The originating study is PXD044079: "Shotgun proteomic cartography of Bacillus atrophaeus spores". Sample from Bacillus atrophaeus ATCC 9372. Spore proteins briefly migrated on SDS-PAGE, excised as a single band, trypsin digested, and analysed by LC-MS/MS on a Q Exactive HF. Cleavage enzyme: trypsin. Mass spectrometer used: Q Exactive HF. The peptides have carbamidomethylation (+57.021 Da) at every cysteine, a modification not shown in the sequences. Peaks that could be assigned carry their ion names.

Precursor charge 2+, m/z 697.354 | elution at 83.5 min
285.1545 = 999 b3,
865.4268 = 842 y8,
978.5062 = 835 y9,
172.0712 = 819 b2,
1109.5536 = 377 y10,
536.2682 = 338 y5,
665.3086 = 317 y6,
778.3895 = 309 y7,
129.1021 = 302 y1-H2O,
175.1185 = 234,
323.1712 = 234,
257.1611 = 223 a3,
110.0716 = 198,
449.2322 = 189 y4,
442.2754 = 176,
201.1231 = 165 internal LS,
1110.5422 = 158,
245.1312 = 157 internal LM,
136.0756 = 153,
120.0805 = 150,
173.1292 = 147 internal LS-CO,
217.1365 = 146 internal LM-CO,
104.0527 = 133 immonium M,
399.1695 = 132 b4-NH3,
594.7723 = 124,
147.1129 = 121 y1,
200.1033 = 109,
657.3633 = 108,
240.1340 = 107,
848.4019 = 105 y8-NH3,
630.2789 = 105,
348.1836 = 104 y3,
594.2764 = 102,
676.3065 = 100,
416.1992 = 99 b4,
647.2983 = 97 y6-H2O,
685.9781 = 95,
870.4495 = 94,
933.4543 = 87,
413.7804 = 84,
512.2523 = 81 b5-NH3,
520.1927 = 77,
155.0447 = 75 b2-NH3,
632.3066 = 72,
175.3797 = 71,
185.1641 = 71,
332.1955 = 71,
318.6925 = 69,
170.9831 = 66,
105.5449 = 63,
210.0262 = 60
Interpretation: GNLMLSLESTNSK
Reliability: 99%
Molecular formula: C57H100N16O22S; Share of listed intensity explained: 70%; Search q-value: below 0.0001; Organism: Bacillus atrophaeus; Residues the ladder does not order: G1-N2, N11-S12